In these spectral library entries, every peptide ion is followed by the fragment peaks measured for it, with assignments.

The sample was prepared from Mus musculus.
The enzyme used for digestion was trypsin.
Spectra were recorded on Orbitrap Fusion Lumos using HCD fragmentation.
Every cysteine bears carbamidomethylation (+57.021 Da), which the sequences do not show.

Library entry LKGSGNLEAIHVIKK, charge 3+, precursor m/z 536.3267
129.102 / 264 = y1-18
130.086 / 23 = y1-17
147.113 / 64 = y1
149.045 / 92
167.055 / 110
178.265 / 23
183.076 / 13
200.103 / 15
221.084 / 32
223.063 / 46
225.159 / 10 = b2-17
239.095 / 54
242.186 / 36 = b2
248.160 / 36
257.197 / 11 = y2-18
275.207 / 23 = y2
281.051 / 164
283.030 / 14
297.082 / 27
299.061 / 999
299.090 / 20
299.652 / 13
312.712 / 21 = y5(2+)
341.017 / 16
344.976 / 46
350.217 / 12
356.192 / 13
359.029 / 122
361.243 / 17
374.717 / 22
388.290 / 17 = y3
404.771 / 10 = y7(2+)
413.249 / 12
415.037 / 379
415.100 / 13
421.729 / 11
429.209 / 13
463.260 / 11
478.800 / 35
487.358 / 25 = y4
492.630 / 16
492.957 / 33
498.632 / 66 = y14(3+)
503.107 / 228
519.138 / 40
527.305 / 20
530.323 / 17 = precursor-18(3+)
557.304 / 12 = b6
560.811 / 12 = b11(2+)
561.305 / 10
598.292 / 26
610.348 / 12 = b12(2+)
611.366 / 16 = y11(2+)
624.417 / 45 = y5
632.326 / 15
655.388 / 12
665.879 / 16
674.389 / 34 = y13-18(2+)
674.887 / 46 = y13-17(2+)
675.379 / 29
683.395 / 213 = y13(2+)
711.377 / 40
737.501 / 22 = y6
745.408 / 22
747.446 / 30 = y14(2+)
796.470 / 13
808.540 / 40 = y7
824.464 / 45
856.445 / 17
870.465 / 16 = b9
873.467 / 29
881.487 / 13
925.510 / 23
937.577 / 36 = y8
978.498 / 12
1050.662 / 16 = y9
1091.584 / 21
1219.698 / 14
Estimated confidence: 0.99

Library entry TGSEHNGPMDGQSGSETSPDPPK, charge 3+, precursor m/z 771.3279
136.074 / 50
178.053 / 107
178.257 / 135
178.273 / 115
182.836 / 60
183.051 / 55
213.086 / 69 = int. PD
244.165 / 131 = y2
301.529 / 75
341.217 / 999 = y3
504.703 / 78 = b10-18(2+)
513.703 / 114 = b10(2+)
550.724 / 153
553.300 / 165 = y5
606.258 / 115
640.333 / 75 = y6
641.246 / 102 = b13-17(2+)
703.348 / 110
741.380 / 305 = y7
753.442 / 202
762.398 / 279
870.415 / 179 = y8
911.379 / 191 = b9
957.453 / 141 = y9
960.423 / 96 = y19-18(2+)
968.959 / 357
969.445 / 193
1009.381 / 108 = b10-17
1014.471 / 294 = y10
1026.402 / 107 = b10
1083.429 / 118 = b11
1101.516 / 364 = y11
1211.480 / 135 = b12
1333.307 / 83
Estimated confidence: 0.99

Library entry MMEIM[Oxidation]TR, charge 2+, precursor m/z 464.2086
123.988 / 17
136.075 / 13
142.068 / 13
173.128 / 15
175.119 / 15 = y1
178.053 / 65
178.257 / 14
187.090 / 92
190.072 / 18
192.015 / 35
192.999 / 11
210.025 / 999
235.093 / 95 = a2
246.127 / 10
253.031 / 46
263.088 / 33 = b2
343.016 / 14
353.159 / 12
359.026 / 25
360.029 / 26
361.027 / 136
400.228 / 12
423.202 / 19 = y3
431.088 / 96
447.119 / 16
472.286 / 28 = y4-64
536.285 / 42 = y4
601.329 / 98 = y5-64
653.345 / 13
664.316 / 15
665.329 / 142 = y5
732.371 / 58 = y6-64
796.371 / 85 = y6
Estimated confidence: 0.99